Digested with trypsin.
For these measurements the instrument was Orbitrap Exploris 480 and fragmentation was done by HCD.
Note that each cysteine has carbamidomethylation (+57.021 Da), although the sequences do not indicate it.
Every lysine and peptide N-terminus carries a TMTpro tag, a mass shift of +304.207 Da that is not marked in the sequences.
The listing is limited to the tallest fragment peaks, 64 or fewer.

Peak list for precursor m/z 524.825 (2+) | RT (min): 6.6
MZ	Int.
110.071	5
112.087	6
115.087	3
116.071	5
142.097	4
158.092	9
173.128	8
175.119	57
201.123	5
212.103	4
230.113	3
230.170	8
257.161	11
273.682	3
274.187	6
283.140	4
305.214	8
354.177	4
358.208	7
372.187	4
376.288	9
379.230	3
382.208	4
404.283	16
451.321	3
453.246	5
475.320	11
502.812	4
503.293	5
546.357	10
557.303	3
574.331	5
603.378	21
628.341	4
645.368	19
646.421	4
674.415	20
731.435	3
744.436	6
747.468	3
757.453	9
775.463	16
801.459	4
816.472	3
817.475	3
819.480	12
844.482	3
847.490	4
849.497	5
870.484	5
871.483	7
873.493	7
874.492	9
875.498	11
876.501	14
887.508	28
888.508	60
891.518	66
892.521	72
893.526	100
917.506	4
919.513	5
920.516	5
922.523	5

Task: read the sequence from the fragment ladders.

The precursor ion (m/z 524.825, charge 2+) has a neutral mass of 1047.635 Da.

y ladder as read from the C-terminus, with water plus a proton (19.018) as the base:
y1 175.119: +156.101 = R
y2 274.187: +99.068 = V
y? 503.293: +229.106 = possibly Q + T (order not shown)
y? 574.331: +71.038 = A
y? 645.368: +71.037 = A
Remaining mass between the last y ion and MH+: 403.27 = V with the terminal +304.21

From the N-terminus, the b series, with one proton (1.007) as its origin:
b1 404.283: +403.276 = V with the terminal +304.21
b2 475.320: +71.037 = A
b3 546.357: +71.037 = A
b4 603.378: +57.021 = G
b5 674.415: +71.037 = A
b6 775.463: +101.048 = T
Last b ion to whole peptide (MH+, less water): 255.17 = possibly R + V (order not shown)

Peptide: VAAGATVR | calculated mass: 1047.636 Da.

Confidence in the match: 99%
Fragment matches:
112.087 → imm. R-NH3
158.092 → y1-NH3
175.119 → y1
212.103 → GAT-H2O internal
230.113 → GAT internal
257.161 → y2-NH3
274.187 → y2
305.214 → intact tag
358.208 → y3-NH3
376.288 → a1
404.283 → b1
475.320 → b2
503.293 → y5
546.357 → b3
557.303 → y6-NH3
574.331 → y6
603.378 → b4
628.341 → y7-NH3
645.368 → y7
646.421 → a5
674.415 → b5
747.468 → a6
757.453 → b6-H2O
775.463 → b6